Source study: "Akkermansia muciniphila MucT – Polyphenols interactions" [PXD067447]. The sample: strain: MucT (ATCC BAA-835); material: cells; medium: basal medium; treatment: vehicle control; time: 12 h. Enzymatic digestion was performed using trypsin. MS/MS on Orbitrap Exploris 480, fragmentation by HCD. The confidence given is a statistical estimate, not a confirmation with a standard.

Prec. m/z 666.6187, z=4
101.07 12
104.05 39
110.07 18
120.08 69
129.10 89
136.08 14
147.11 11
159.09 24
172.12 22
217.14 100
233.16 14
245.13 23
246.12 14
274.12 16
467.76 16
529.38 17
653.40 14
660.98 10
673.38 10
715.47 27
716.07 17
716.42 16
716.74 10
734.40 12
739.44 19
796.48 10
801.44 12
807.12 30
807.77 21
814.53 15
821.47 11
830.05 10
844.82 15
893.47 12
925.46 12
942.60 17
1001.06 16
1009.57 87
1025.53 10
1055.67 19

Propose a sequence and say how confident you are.
MLSWKPSNEIGDHLLQVWLLRK (confidence 99%)

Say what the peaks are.
101.07 → imm Q
104.05 → imm M
110.07 → imm H
129.10 → y1-H2O
147.11 → y1
159.09 → imm W
217.14 → a2
245.13 → b2
246.12 → int SW-CO
274.12 → int SW
529.38 → y4
653.40 → y10++
673.38 → y17+++
715.47 → y5
716.07 → y18+++
739.44 → y12++
807.12 → y20+++
814.53 → y6
844.82 → y21+++
925.46 → b16++
942.60 → y7
1001.06 → y17-NH3++
1009.57 → y17++
1055.67 → y8

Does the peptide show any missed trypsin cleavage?
After R21; 1 in total.

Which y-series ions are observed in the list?
y1, y4, y5, y6, y7, y8, y10, y12, y17, y18, y20 and y21.

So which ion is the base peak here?
m/z 217.14 corresponds to a2, i.e. the first 2 residues (ML), charge 1+, minus CO.

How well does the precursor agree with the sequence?
From the calculated m/z, 666.6177, an error of +1.5 ppm follows.